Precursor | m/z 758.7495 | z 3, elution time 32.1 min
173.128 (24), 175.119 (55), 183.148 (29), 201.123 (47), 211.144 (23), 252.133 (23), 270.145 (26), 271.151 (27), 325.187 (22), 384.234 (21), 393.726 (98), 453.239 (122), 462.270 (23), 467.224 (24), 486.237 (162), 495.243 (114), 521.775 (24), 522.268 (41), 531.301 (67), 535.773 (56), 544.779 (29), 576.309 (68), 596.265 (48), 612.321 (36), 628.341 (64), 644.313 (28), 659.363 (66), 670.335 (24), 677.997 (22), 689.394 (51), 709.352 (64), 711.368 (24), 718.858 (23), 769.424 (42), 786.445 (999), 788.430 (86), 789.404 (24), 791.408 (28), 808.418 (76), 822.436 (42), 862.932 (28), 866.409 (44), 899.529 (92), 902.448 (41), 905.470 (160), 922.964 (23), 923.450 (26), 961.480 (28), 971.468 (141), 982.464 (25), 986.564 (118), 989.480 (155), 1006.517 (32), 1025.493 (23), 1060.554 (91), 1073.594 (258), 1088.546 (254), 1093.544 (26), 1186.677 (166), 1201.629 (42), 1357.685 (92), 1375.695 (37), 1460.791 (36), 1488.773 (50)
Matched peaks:
mz,ion
173.13,int LS-CO
175.12,y1
183.15,int LP-CO
201.12,int LS
211.14,int LP
271.15,b2
325.19,int PLN
384.23,b3
393.73,y7++
462.27,y4
486.24,b8-H2O++
495.24,b8++
531.30,b4
535.77,b9-H2O++
544.78,b9++
576.31,y5
659.36,b5
689.39,y6
769.42,y7-NH3
786.45,y7
899.53,y8
902.45,b7
961.48,a8
971.47,b8-H2O
986.56,y9
989.48,b8
1060.55,a9
1073.59,y10
1088.55,b9
1186.68,y11
1201.63,b10
1357.69,b12-H2O
1375.70,b12
1460.79,a13
1488.77,b13
Ranking:
1. NRLFQENSVLSSLPLNSLSR (firm, 99%)
Explained intensity: 75%; Protein match: Renin receptor (ATP6AP2, O75787); Organism: Homo sapiens; Neutral mass: 2273.227 Da; Residues the ladder does not order: N1-R2, E6-N7, S17-S19

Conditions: The sample derives from Homo sapiens. The peptides come from proteins digested with trypsin. Which fragmentation method? HCD.